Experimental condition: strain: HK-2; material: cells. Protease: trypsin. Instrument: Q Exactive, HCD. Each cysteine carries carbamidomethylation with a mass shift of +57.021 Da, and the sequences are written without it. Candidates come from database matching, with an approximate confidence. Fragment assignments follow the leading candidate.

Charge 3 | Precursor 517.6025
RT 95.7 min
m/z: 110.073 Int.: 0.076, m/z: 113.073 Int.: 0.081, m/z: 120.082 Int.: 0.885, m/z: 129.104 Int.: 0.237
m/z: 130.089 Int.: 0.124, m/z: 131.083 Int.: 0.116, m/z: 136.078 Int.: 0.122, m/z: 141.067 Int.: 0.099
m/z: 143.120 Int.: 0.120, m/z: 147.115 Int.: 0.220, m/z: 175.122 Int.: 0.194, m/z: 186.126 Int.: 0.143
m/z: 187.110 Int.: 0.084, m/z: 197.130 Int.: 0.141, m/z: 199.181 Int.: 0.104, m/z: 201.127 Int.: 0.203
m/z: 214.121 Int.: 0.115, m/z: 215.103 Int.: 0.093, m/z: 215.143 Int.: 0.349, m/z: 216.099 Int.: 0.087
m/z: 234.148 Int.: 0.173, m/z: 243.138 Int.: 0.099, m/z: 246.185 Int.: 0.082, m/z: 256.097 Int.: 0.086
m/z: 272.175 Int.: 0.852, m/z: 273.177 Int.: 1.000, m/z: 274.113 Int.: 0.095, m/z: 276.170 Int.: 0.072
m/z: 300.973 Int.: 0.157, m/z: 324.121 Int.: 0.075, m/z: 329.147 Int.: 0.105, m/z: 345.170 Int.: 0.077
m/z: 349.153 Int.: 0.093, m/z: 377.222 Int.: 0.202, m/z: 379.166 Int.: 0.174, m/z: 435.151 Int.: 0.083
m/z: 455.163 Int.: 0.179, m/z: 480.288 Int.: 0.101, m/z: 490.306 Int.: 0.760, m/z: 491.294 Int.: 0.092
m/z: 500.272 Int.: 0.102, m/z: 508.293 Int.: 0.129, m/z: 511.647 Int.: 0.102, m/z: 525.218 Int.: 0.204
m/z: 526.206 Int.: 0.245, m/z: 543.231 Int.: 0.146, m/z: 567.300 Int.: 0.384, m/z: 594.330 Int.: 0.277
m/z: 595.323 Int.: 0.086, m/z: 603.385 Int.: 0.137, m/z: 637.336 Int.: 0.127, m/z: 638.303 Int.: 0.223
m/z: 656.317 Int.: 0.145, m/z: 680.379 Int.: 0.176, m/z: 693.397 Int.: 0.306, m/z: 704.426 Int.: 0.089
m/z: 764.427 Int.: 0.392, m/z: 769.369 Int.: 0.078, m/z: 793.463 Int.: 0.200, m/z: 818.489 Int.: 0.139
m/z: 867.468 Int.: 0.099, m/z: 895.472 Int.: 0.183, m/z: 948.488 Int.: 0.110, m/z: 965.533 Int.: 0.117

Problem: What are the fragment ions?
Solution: 147.115 (y1 +K), 246.185 (y2 +V), 197.130 (y3^2 +F), 480.288 (y4 +S), 594.330 (y5 +N), 693.397 (y6 +V), 764.427 (y7 +A), 895.472 (y8 +M), 543.231 (b5), 656.317 (b6 +I), 129.104 (y1-18), 130.089 (y1-17), 324.121 (b3-17), 455.163 (b4-17), 525.218 (b5-18), 526.206 (b5-17), 638.303 (b6-18), 349.153 (internal NSF), 120.082 (imm(F))

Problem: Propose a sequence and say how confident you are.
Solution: QPDMAIMAVNSFVK (confidence 99%)

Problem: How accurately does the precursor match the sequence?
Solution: Calc. m/z 517.5950, error +14.4 ppm.

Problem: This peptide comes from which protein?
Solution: AP-2 complex subunit beta (AP2B1, P63010), residues 80 to 93.

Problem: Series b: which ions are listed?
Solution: b5 and b6.